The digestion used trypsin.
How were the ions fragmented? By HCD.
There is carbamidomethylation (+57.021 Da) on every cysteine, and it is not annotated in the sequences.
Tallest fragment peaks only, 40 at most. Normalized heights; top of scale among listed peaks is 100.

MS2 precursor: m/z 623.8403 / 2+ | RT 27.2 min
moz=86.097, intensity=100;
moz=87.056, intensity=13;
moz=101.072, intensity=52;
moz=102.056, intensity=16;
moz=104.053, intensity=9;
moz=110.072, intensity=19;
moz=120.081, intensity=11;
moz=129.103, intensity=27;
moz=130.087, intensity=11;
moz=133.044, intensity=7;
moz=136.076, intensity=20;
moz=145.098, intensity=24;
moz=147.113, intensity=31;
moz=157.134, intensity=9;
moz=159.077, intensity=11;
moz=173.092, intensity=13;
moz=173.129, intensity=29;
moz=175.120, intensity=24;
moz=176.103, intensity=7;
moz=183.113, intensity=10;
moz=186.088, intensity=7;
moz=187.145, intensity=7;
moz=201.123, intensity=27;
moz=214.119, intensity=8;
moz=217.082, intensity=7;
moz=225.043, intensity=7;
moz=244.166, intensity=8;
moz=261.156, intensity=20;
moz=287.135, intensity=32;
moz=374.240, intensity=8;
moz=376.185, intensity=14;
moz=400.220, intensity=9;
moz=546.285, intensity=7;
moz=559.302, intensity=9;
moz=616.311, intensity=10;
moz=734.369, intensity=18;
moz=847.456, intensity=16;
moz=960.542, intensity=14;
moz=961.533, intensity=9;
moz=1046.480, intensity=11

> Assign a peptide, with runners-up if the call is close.
TGQLLSTAVDNK, very high

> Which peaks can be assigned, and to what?
immonium L/I 86.097
immonium N 87.056
immonium Q 101.072
y_1-H2O 129.103
y_1-NH3 130.087
TA-CO internal 145.098
y_1 147.113
b_2 159.077
TA internal 173.092
LS-CO internal 173.129
LS-H2O internal 183.113
GQ internal 186.088
LS internal 201.123
y_2 261.156
b_3 287.135
y_3 376.185
b_4 400.220
y_5 546.285
y_7 734.369
y_8 847.456
y_9 960.542